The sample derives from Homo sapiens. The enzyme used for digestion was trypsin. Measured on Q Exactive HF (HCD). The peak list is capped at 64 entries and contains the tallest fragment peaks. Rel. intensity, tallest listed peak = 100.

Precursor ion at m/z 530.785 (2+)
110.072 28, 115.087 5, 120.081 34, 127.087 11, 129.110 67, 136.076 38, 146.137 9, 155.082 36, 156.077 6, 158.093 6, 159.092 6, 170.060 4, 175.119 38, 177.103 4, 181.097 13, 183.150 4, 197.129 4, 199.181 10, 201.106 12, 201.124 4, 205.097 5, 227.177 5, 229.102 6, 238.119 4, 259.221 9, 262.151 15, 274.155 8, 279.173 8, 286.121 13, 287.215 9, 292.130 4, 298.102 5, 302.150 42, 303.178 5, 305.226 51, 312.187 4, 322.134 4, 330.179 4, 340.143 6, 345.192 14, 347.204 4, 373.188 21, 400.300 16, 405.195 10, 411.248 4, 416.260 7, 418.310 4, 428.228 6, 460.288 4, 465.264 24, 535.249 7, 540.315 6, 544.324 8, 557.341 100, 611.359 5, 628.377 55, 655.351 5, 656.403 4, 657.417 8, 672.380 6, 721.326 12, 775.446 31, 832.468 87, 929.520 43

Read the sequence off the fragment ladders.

Precursor at m/z 530.785 and 2+, hence neutral mass 1059.555 Da.

Start at 19.018 (water plus a proton) and follow the y series from the C-terminus:
y1 175.119: +156.101 = R
y3 347.204: +172.085 = a gap that could be A + T
y4 460.288: +113.084 = L/I
y5 557.341: +97.053 = P
y6 628.377: +71.036 = A
y7 775.446: +147.069 = F
y8 832.468: +57.022 = G
y9 929.520: +97.052 = P
Step from the final y ion to the whole peptide (MH+): 131.04 = M

b ions read from the N-terminal end; the starting point is a proton (1.007):
b2 229.102: +228.095 = a gap that could be D + L/I, or E + V, or M + P, or N + N
b3 286.121: +57.019 = G

Reading, N- to C-terminus: MPGFAPL(172.085 Da)R (unresolved stretches are given as masses). Each L may be isoleucine.

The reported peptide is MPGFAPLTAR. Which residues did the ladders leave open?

172.085: TA, 172.085 by calculation
The whole peptide comes to 1059.554 Da, against 1059.555 measured.

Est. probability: 0.99
Matched peaks: 557.341 -> y5, 832.468 -> y8, 628.377 -> y6, 929.520 -> y9, 302.150 -> PGF internal, 175.119 -> y1, 155.082 -> PG internal, 120.081 -> immonium F, 775.446 -> y7, 465.264 -> y9^2, 373.188 -> PGFA internal, 286.121 -> b3, 201.106 -> a2, 127.087 -> PG-CO internal, 279.173 -> y5^2, 540.315 -> y5-NH3, 229.102 -> b2, 158.093 -> y1-NH3, 205.097 -> GF internal, 460.288 -> y4, 347.204 -> y3, 177.103 -> GF-CO internal, 330.179 -> y3-NH3